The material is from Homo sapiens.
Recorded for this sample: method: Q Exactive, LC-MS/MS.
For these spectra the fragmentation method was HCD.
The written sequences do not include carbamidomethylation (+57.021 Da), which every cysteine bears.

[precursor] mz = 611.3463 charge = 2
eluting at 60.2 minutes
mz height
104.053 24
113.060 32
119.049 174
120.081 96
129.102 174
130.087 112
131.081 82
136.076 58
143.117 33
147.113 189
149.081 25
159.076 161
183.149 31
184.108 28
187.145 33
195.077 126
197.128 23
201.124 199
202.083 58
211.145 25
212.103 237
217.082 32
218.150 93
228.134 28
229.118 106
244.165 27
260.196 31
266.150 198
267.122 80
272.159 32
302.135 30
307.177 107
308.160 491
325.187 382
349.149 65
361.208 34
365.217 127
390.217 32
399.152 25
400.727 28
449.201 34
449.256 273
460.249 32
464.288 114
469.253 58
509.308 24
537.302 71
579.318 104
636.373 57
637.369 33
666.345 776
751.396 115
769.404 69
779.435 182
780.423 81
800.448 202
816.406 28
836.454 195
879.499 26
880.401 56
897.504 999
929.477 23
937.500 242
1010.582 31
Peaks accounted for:
ion	m/z
immonium F	120.081
a1	129.102
y1-NH3	130.087
y1	147.113
y2-NH3	201.124
y2	218.150
internal-TGI	272.159
internal-SDV	302.135
y3	365.217
y7++	390.217
internal-SDVF	449.201
y9-H2O++	460.249
y4	464.288
y9++	469.253
y5	579.318
y6	666.345
y7	779.435
y8	836.454
y9	937.500
Top hit: (carb)-LKTGISDVFAK (prob. 0.98)
Mods: carbamylation on the N-terminus | Mass error: +1.3 ppm | Matched intensity: 37% | Order not fixed by the main ion series: L1-K2
Probable second peptide in the scan: NPLPPSVGVVDK (2+), giving b2 212.103, b3 325.187, y3 361.208, y8 800.448, y9 897.504, y10 1010.582